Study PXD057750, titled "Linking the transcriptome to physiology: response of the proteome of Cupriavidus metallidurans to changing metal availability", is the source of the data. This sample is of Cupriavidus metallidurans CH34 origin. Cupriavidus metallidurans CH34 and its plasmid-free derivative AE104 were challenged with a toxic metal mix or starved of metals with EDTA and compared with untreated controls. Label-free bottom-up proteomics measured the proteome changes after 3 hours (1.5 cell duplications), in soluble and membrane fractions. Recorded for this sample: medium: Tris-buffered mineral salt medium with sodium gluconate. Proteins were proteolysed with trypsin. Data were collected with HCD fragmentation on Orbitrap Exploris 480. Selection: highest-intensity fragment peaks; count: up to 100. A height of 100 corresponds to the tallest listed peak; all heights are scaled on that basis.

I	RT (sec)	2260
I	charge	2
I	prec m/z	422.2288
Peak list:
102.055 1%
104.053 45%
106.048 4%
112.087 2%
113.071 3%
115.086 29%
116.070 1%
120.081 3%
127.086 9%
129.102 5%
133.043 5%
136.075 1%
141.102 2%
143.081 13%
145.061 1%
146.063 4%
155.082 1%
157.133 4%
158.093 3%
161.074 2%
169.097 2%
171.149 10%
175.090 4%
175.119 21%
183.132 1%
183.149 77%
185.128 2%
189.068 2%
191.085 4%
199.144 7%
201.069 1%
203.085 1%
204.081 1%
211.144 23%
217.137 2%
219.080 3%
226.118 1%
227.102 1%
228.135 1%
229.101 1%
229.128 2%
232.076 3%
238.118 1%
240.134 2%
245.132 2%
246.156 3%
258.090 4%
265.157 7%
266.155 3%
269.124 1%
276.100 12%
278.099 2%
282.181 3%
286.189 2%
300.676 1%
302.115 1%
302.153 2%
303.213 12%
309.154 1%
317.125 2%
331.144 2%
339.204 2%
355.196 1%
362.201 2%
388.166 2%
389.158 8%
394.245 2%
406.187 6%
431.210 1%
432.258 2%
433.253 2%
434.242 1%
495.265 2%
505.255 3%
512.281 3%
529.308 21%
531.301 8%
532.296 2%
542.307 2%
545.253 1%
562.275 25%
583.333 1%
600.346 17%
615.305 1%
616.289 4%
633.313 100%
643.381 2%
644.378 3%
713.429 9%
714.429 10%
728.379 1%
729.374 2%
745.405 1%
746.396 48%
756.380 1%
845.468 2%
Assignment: PLAGVC[+57.0215]AR
Probability correct: 99%
Runners-up: nothing close
PTMs: carbamidomethylation on C6 | Theoretical neutral mass: 842.4433 Da | Error: -0.2 ppm | Bonds covered: 7 of 7 | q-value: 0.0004 | Source protein: Thiol peroxidase (tpx, Q1LIT6) | Species: Cupriavidus metallidurans | Measured neutral mass: 842.443 Da | Peptide ends: one end was not made by the enzyme
Fragment assignments: 112.087 is immonium R-NH3, 133.043 is immonium C(cam), 157.133 is internal LA-CO, 158.093 is y1-NH3, 175.119 is y1, 183.149 is a2, 185.128 is internal LA, 204.081 is internal C[+57.0215]A-CO, 211.144 is b2, 228.135 is internal AGV, 229.128 is y2-NH3, 232.076 is internal C[+57.0215]A, 246.156 is y2, 282.181 is b3, 317.125 is internal GVC[+57.0215], 331.144 is internal VC[+57.0215]A, 339.204 is b4, 388.166 is internal AGVC[+57.0215], 389.158 is y3-NH3, 406.187 is y3, 505.255 is y4, 545.253 is y5-NH3, 562.275 is y5, 616.289 is y6-NH3, 633.313 is y6, 729.374 is y7-NH3, 746.396 is y7